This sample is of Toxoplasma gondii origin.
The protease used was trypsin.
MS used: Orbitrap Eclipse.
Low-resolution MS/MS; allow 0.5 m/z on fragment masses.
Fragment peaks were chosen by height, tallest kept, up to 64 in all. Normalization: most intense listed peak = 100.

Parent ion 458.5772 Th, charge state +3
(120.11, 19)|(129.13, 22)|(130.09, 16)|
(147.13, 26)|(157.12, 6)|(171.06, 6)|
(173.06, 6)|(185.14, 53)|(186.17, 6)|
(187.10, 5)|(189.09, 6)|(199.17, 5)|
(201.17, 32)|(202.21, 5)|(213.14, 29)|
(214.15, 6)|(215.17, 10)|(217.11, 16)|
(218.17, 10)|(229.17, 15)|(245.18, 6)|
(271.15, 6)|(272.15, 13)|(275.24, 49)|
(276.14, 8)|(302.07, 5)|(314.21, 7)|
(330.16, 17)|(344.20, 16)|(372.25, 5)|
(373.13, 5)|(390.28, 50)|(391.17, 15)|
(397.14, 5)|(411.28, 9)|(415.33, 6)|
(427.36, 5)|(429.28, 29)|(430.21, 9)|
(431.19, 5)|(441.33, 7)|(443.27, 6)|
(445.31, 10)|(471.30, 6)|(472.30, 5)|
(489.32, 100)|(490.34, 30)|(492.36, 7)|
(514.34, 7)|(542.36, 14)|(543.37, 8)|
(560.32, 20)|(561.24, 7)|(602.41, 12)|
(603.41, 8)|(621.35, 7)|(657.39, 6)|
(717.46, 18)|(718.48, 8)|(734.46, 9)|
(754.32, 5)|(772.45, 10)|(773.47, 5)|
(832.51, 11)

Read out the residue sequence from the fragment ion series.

Taking the precursor at m/z 458.5772 with its charge of 3+, we get a neutral mass of 1372.710 Da.

From a start of water plus a proton (19.018), the y ions read from the C-terminal end:
y1 147.13: +128.11 = K/Q
y2 218.17: +71.04 = A
y3 275.24: +57.07 = G
y4 390.28: +115.04 = D
y5 489.32: +99.04 = V
y6 602.41: +113.09 = L/I
y7 717.46: +115.05 = D
y8 832.51: +115.05 = D
Step from the last y ion to MH+: 541.21 = a gap of unknown composition

b-ion ladder, read starting at the N-terminus, from a single proton (1.007):
b2 213.14: +212.13 = tentatively D + P, or L/I + V, order unknown
b3 314.21: +101.07 = T
b4 429.28: +115.07 = D
b5 542.36: +113.08 = L/I
b6 657.39: +115.03 = D
b7 772.45: +115.06 = D

Result: <gap 212.13>TDLDDLVDGA(K/Q), incomplete where a mass is shown. Mass does not tell L from I, so L stands for either.

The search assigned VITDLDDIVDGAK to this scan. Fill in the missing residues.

212.13: VI, 212.152 by calculation
The whole peptide comes to 1372.709 Da, against 1372.710 measured.

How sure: firm, 99%
Explained peaks: y1-H2O (129.13) | y1 (147.13) | a2 (185.14) | y2-NH3 (201.17) | b2 (213.14) | y2 (218.17) | y5++ (245.18) | y3 (275.24) | b3 (314.21) | y4-H2O (372.25) | y4 (390.28) | y4 isotope (391.17) | b4-H2O (411.28) | b4 (429.28) | b4 isotope (430.21) | b8++ (443.27) | y5-H2O (471.30) | y5 (489.32) | y5 isotope (490.34) | a5 (514.34) | b5 (542.36) | y6 (602.41) | b6 (657.39) | y7 (717.46) | y7 isotope (718.48) | b7 (772.45) | b7 isotope (773.47) | y8 (832.51)